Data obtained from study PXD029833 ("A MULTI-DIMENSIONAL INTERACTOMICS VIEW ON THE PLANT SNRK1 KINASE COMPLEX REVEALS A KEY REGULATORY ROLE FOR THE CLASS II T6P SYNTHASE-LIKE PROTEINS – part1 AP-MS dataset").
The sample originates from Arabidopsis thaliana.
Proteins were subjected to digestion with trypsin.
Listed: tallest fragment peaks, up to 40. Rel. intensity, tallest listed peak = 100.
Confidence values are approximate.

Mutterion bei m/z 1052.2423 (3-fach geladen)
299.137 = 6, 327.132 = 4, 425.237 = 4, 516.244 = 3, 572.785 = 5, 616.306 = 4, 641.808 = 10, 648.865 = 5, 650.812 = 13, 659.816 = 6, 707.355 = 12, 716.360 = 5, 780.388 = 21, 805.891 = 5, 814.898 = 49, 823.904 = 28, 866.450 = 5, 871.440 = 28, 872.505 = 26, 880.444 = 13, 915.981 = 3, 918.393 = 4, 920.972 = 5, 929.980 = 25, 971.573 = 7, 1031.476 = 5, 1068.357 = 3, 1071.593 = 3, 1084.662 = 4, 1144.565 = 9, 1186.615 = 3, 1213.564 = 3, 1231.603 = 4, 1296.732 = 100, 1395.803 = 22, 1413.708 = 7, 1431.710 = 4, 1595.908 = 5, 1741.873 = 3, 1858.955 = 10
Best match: TQHDAHLDLLSSLQSIVPDIVPSLDLSLK (fairly high, 90%)
Molecular formula: C140H232N36O46; Monoisotopic mass: 3153.6921 Da; Error: +4.1 ppm; Explained intensity: 90%; Precursor neutral mass: 3153.705 Da
Assignments:
m/z 1296.732: y12
m/z 814.898: b15-H2O++
m/z 823.904: b15++
m/z 871.440: b16-H2O++
m/z 872.505: y8
m/z 929.980: b17++
m/z 1395.803: y13
m/z 780.388: b14++
m/z 880.444: b16++
m/z 650.812: b12-H2O++
m/z 707.355: b13-H2O++
m/z 1858.955: b17
m/z 1144.565: b10
m/z 971.573: y9
m/z 1413.708: b13-H2O
m/z 659.816: b12++
m/z 716.360: b13++
m/z 1031.476: b9
m/z 1595.908: y15
m/z 572.785: b10++
m/z 648.865: y12++
m/z 920.972: b17-H2O++
m/z 616.306: b11++
m/z 1431.710: b13
m/z 425.237: internal IVPD
m/z 918.393: b8
m/z 1084.662: y10
m/z 1231.603: b11
m/z 516.244: b9++
m/z 1741.873: b16-H2O